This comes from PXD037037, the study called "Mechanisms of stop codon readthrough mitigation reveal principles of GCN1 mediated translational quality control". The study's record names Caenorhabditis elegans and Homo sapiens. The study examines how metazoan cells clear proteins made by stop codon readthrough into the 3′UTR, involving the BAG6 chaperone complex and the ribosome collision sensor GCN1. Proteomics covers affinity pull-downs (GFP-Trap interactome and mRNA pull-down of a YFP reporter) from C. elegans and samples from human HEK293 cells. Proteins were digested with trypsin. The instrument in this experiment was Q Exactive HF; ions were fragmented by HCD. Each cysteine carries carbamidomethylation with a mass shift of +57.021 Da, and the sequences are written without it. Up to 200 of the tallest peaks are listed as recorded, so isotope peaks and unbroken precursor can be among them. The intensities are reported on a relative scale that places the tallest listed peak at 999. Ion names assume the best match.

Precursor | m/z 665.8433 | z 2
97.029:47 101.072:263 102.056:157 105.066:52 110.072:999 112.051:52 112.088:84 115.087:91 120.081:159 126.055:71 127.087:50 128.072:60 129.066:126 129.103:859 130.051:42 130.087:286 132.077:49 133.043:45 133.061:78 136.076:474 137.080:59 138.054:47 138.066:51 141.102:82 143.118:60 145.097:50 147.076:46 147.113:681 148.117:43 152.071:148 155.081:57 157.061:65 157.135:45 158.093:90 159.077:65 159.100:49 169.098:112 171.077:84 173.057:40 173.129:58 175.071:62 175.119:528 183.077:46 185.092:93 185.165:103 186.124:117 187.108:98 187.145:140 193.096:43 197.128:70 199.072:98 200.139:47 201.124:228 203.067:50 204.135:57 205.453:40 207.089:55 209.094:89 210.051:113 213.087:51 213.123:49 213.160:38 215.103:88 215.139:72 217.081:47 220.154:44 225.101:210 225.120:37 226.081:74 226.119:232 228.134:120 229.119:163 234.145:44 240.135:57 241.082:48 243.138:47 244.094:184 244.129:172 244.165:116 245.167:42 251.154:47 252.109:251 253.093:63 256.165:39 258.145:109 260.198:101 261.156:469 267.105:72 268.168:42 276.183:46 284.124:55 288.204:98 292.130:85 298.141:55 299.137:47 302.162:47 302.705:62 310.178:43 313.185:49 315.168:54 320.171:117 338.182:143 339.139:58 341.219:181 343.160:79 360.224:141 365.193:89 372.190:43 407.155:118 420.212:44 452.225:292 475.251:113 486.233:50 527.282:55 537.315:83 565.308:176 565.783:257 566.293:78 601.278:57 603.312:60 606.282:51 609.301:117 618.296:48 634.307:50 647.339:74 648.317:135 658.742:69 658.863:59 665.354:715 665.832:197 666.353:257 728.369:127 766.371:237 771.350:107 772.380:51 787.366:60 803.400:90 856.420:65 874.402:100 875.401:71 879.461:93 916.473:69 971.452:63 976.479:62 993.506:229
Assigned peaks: 110.072 -> immonium H, 129.103 -> y1-H2O, 147.113 -> y1, 136.076 -> immonium Y, 261.156 -> y2, 452.225 -> b4, 130.087 -> y1-NH3, 101.072 -> immonium Q, 565.783 -> y9++, 252.109 -> internal HN, 766.371 -> y6, 993.506 -> y8, 201.124 -> b2, 225.101 -> internal SH, 244.094 -> internal QD, 565.308 -> b5, 244.129 -> y2-NH3, 338.182 -> b3, 360.224 -> y3, 728.369 -> b6, 228.134 -> internal NI, 407.155 -> internal YQD, 320.171 -> b3-H2O, 609.301 -> y10++, 475.251 -> y4, 187.108 -> internal DV-CO, 879.461 -> y7, 365.193 -> internal HNI, 215.103 -> internal DV, 292.130 -> internal YQ, 537.315 -> a5, 343.160 -> internal QDV, 856.420 -> b7, 971.452 -> b8, 976.479 -> y8-NH3, 603.312 -> y5, 137.080 -> immonium Y isotope, 173.129 -> a2, 339.139 -> internal SHN, 207.089 -> internal SH-H2O, 486.233 -> b8++, 302.162 -> y5++, 200.139 -> internal NI-CO, 420.212 -> b7-NH3++, 148.117 -> y1 isotope
Peptide matches:
* LSHNIYQDVNK	99%
Chemical formula: C58H91N17O19
Theoretical neutral mass: 1329.6677 Da
Error: +3.3 ppm
Share of listed intensity explained: 50%
Species: Caenorhabditis elegans
Residues the ladder does not order: none